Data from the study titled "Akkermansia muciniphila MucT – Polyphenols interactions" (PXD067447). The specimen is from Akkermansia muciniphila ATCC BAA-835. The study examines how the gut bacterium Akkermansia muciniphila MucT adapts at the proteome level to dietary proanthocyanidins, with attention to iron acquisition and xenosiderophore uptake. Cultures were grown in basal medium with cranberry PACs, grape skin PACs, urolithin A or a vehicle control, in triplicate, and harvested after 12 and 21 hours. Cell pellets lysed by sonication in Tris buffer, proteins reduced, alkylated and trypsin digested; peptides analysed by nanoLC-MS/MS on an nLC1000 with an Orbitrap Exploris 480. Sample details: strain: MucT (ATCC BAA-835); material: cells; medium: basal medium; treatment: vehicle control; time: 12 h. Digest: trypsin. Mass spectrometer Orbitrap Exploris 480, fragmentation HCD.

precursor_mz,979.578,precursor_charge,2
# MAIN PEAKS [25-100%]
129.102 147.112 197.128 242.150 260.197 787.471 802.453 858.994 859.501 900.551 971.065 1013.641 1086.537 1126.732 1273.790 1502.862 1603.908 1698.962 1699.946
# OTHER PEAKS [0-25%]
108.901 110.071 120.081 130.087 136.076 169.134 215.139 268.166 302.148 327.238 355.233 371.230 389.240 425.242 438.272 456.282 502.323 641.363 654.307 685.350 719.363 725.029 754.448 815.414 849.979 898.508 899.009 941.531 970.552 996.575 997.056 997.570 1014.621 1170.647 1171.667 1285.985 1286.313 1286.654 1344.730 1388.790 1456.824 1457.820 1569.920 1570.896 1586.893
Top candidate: AGLLTNDFLLLRELELK
Chance of being right: 90%
Modifications: none
Bond coverage: 13 of 16
Source protein: Peptidase M16 domain protein (Amuc_0576, B2UPD6)
Location: 1416-1432
Protein's organism: Akkermansia muciniphila
Observed mass: 1957.141 Da
Order taken from the database: A1-L3, R12-E13
Assignments: 120.081 immonium F | 129.102 y1-H2O | 130.087 y1-NH3 | 147.112 y1 | 197.128 int LT-H2O | 215.139 int LT | 242.150 b3 | 260.197 y2 | 327.238 a4 | 355.233 b4 | 371.230 y3-H2O | 389.240 y3 | 438.272 b5-H2O | 456.282 b5 | 502.323 y4 | 685.350 b7 | 787.471 y6 | 802.453 y13^2+ | 849.979 b15^2+ | 858.994 y14^2+ | 859.501 y14^2+ 13C | 900.551 y7 | 970.552 parent-H2O^2+ | 971.065 parent-NH3^2+ | 1013.641 y8 | 1126.732 y9 | 1171.667 b11 | 1273.790 y10 | 1388.790 y11 | 1456.824 b13 | 1457.820 b13 13C | 1502.862 y12 | 1569.920 b14 | 1586.893 y13-NH3 | 1603.908 y13 | 1698.962 b15 | 1699.946 y14-NH3